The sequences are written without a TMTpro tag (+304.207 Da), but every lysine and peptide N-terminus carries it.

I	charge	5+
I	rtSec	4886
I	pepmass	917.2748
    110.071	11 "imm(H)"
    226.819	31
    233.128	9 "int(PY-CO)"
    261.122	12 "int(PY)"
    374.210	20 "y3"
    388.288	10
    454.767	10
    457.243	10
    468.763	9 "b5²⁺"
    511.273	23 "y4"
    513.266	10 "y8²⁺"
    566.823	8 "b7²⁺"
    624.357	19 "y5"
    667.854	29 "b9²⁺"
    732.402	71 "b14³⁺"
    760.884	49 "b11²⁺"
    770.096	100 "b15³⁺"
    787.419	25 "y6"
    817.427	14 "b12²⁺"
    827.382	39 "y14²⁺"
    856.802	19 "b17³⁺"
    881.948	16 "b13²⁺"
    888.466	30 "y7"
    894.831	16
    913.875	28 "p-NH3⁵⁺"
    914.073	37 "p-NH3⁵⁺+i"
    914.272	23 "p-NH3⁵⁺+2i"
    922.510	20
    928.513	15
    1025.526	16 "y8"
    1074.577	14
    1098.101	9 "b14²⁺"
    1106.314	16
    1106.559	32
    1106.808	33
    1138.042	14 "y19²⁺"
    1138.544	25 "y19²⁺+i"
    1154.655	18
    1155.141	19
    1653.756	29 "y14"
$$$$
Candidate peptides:
- DRFNVPVSDADIEKLPYITFPEGSEEHTYLHAQR (90%)
Elemental formula: C194[13C]14H315N49[15N]4O63 | Calculated mass: 4581.3425 Da | Share of listed intensity explained: 74% | Observed mass: 4581.338 Da

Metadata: Digestion: trypsin. Spectra from Orbitrap Fusion Lumos.